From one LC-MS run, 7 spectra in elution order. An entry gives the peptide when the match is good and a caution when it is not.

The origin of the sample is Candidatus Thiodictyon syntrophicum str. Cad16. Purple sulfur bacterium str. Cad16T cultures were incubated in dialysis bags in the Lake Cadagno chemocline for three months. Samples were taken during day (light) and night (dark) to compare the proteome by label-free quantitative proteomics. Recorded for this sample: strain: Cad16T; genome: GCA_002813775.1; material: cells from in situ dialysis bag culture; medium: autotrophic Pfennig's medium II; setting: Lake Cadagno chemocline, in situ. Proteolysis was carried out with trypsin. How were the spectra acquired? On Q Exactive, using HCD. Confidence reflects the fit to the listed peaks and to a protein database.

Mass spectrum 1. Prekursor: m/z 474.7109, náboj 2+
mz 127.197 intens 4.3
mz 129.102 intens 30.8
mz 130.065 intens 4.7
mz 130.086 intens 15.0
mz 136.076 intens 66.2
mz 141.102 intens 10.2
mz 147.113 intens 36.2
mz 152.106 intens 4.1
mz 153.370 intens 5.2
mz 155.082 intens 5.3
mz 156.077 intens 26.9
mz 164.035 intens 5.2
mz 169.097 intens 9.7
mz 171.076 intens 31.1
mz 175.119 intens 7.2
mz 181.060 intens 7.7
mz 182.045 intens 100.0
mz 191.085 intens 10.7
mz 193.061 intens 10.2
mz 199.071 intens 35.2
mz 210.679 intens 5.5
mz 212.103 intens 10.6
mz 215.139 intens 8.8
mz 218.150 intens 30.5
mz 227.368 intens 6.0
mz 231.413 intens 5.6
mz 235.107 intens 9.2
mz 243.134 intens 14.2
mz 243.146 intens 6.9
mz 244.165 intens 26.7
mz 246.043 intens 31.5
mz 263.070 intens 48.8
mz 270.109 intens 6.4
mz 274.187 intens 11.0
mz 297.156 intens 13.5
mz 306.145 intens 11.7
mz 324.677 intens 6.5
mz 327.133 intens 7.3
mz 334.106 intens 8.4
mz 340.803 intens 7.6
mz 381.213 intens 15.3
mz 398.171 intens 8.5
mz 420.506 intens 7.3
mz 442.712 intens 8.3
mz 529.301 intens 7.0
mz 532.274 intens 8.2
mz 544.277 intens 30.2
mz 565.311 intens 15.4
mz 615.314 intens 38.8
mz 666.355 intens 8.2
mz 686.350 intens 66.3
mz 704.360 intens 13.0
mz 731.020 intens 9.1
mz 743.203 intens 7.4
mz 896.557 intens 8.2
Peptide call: DM(ox)AAYYAK, secure
Modifications: oxidation on M2
Precursor mass error: +1.5 ppm
Bond coverage: 6 of 7
From protein: Cytochrome c4 (THSYN_17090, A0A2K8UAQ7)
Observed mass: 947.407 Da
Order not shown by the fragments: D1-M2
Assignments: {"y6": 686.350, "Y immonium": 136.076, "b2": 263.070, "y5": 615.314, "y1": 147.113, "b2-CH4SO": 199.071, "y1-H2O": 129.102, "y2": 218.150, "y4": 544.277, "y3": 381.213, "y1-NH3": 130.086, "internal AAY": 306.145, "internal AYY": 398.171, "b3": 334.106, "p-CH4SO^2": 442.712, "b3-CH4SO": 270.109}

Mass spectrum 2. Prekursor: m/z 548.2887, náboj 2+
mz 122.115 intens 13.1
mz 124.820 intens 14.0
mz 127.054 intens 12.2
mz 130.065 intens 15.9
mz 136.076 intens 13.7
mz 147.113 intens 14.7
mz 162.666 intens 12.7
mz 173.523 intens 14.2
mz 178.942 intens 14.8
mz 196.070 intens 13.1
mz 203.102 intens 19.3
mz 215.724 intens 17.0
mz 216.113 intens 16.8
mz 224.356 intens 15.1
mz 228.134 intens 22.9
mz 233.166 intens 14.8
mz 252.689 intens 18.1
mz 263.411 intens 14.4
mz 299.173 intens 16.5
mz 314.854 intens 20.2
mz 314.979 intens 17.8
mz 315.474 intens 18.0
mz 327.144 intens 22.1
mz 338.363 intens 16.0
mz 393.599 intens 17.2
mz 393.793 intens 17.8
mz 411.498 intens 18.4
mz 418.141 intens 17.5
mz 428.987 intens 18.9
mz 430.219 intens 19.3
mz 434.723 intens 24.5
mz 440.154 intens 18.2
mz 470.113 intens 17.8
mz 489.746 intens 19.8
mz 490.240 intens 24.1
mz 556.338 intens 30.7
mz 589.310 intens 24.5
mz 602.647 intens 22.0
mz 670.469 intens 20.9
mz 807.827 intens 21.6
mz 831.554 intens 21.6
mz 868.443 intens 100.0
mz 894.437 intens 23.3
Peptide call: VQAAHDWIR, favoured
Observed mass: 1094.563 Da
Assignments: {"y7": 868.443, "y7^2": 434.723, "y4": 589.310, "b5-NH3": 490.240, "b2": 228.134, "y8-H2O^2": 489.746, "b3": 299.173}

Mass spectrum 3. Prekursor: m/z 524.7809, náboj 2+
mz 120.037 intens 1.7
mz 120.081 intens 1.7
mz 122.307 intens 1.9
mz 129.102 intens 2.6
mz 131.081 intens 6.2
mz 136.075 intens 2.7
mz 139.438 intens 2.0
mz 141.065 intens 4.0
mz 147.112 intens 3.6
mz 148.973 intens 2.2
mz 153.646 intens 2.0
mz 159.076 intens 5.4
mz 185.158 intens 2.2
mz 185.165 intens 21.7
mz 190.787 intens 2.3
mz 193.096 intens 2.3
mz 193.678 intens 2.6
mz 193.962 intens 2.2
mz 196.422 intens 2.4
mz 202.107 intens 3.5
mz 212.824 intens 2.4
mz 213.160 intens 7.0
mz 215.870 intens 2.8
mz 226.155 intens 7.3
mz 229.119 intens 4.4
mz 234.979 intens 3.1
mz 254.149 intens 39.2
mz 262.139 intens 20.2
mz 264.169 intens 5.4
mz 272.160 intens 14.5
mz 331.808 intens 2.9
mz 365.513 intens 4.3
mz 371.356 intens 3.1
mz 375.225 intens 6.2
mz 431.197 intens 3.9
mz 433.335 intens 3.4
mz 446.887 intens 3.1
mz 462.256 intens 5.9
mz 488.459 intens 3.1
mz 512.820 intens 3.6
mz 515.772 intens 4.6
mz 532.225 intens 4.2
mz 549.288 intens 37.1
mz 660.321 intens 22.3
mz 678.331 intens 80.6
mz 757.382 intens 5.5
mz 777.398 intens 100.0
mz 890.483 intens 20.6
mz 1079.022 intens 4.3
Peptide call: GTIVESSLDK, secure
Modifications: none
Precursor mass error: +2.3 ppm
Bond coverage: 8 of 9
From protein: Translation initiation factor IF-2 (infB, A0A2K8U6V3)
Observed mass: 1047.547 Da
Order not shown by the fragments: G1-T2
Assignments: {"y7": 777.398, "y6": 678.331, "b3-H2O": 254.149, "y5": 549.288, "y6-H2O": 660.321, "internal IV-CO": 185.165, "y8": 890.483, "y2": 262.139, "b3": 272.160, "internal IV": 213.160, "a2": 131.081, "y3": 375.225, "y4": 462.256, "b2": 159.076, "p-H2O^2": 515.772, "internal VE": 229.119, "b2-H2O": 141.065, "y1": 147.112, "y1-H2O": 129.102}

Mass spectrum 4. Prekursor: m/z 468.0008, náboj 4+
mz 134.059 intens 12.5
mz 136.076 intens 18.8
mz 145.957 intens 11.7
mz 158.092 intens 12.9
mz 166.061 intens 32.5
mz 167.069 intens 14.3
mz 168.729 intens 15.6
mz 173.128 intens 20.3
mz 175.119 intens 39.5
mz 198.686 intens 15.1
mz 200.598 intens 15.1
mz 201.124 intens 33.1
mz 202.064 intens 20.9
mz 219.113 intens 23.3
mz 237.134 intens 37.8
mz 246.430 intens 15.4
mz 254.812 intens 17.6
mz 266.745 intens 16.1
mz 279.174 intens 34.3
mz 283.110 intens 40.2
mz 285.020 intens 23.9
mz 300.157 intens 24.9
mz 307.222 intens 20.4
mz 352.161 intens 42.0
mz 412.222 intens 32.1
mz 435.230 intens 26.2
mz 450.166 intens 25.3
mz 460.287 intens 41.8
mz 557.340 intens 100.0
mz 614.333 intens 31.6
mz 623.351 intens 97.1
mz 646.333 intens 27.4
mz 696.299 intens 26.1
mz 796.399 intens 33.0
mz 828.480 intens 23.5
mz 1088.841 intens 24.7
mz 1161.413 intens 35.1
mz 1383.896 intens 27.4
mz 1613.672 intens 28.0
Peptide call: VHDLIAM(ox)LHHEPTALR, secure
Modifications: oxidation on M7
Precursor mass error: +0.8 ppm
Bond coverage: 8 of 15
From protein: Porphobilinogen deaminase (hemC, A0A2K8U619)
Observed mass: 1867.974 Da
Order not shown by the fragments: V1-H2, A6-M7, L8-H9, H10-E11, T13-L15
Assignments: {"y5": 557.340, "b3": 352.161, "y4": 460.287, "y1": 175.119, "b2": 237.134, "y5^2": 279.174, "b7": 796.399, "y7^2": 412.222, "y11-CH4SO^2": 614.333, "y11^2": 646.333, "y1-NH3": 158.092}

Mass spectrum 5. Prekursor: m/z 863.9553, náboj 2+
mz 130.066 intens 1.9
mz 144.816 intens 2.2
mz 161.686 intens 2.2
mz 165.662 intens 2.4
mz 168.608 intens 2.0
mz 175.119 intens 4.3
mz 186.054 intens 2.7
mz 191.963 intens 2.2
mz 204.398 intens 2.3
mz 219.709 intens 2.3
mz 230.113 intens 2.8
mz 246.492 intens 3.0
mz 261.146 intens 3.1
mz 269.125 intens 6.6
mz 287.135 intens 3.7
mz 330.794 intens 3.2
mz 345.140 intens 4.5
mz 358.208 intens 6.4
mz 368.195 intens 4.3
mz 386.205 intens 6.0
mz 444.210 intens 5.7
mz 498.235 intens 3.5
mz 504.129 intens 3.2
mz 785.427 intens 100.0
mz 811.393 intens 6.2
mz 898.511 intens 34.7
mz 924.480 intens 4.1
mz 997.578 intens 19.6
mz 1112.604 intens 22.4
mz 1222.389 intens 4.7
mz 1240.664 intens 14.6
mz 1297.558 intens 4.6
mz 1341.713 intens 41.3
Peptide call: AASGVTQDVLPASNGALR, secure
Modifications: none
Precursor mass error: -2.8 ppm
Bond coverage: 9 of 17
From protein: Sulfatase (THSYN_06995, A0A2K8U573)
Observed mass: 1725.896 Da
Order not shown by the fragments: A1-S3, P11-L17
Assignments: {"y8": 785.427, "y13": 1341.713, "y9": 898.511, "y11": 1112.604, "y10": 997.578, "y12": 1240.664, "b4-H2O": 269.125, "a5": 358.208, "b9-H2O": 811.393, "b5": 386.205, "internal VTQD": 444.210, "internal TQD": 345.140, "y1": 175.119, "b5-H2O": 368.195, "b10-H2O": 924.480, "b4": 287.135, "b3": 230.113}

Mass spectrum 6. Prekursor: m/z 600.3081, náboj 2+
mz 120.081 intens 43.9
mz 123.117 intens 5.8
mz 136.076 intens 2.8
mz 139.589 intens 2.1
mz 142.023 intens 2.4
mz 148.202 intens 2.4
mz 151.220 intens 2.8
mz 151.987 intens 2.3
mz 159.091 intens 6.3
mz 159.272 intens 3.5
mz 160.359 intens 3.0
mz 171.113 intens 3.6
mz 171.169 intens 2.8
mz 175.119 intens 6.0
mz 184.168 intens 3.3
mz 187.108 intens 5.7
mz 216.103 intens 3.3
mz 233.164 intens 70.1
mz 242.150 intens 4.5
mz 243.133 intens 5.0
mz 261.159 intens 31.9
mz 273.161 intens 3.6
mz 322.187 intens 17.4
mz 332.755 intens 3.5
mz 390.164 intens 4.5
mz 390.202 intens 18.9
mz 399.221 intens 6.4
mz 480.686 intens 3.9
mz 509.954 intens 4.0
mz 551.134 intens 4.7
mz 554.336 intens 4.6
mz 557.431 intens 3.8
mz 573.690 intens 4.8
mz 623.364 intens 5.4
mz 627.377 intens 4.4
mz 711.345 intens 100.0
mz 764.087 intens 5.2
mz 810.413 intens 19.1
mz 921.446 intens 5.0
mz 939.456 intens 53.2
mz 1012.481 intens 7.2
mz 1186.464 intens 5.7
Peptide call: FIEVPYEFR, secure
Modifications: none
Precursor mass error: -0.5 ppm
Bond coverage: 5 of 8
From protein: Dolichol monophosphate mannose synthase (THSYN_19465, A0A2K8UBE7)
Observed mass: 1198.602 Da
Order not shown by the fragments: F1-I2, P5-E7
Assignments: {"y5": 711.345, "a2": 233.164, "y7": 939.456, "F immonium": 120.081, "b2": 261.159, "y6": 810.413, "b3": 390.202, "y2": 322.187, "y1": 175.119, "internal IE": 243.133, "y7-H2O": 921.446, "internal PYE": 390.164, "Y immonium": 136.076}

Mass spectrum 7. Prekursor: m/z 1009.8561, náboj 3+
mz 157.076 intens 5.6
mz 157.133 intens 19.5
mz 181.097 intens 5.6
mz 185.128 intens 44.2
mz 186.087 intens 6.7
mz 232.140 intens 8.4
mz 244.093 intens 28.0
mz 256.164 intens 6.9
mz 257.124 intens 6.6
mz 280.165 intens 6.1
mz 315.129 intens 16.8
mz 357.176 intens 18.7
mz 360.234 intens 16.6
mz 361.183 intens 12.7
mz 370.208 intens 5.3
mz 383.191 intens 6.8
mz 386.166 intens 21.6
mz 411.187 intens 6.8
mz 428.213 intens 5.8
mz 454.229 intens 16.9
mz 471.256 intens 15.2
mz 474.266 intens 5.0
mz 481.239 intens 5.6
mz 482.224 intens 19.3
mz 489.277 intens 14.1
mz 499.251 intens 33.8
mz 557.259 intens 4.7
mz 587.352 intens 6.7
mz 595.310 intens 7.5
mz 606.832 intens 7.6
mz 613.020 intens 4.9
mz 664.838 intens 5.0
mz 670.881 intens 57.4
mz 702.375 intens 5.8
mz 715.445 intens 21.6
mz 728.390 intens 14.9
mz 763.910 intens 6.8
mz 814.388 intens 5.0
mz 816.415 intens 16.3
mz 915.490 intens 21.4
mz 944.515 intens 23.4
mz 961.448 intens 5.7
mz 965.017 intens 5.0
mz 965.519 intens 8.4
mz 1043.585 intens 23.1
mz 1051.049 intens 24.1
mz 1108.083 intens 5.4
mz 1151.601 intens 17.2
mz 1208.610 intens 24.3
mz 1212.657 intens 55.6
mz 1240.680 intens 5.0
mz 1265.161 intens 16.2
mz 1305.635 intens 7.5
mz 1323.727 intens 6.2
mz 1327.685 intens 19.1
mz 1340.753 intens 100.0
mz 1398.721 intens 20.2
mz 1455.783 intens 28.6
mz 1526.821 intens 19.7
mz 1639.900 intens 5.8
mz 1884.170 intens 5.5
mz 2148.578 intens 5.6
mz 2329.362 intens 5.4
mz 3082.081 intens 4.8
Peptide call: no confident match
Observed mass: 3026.546 Da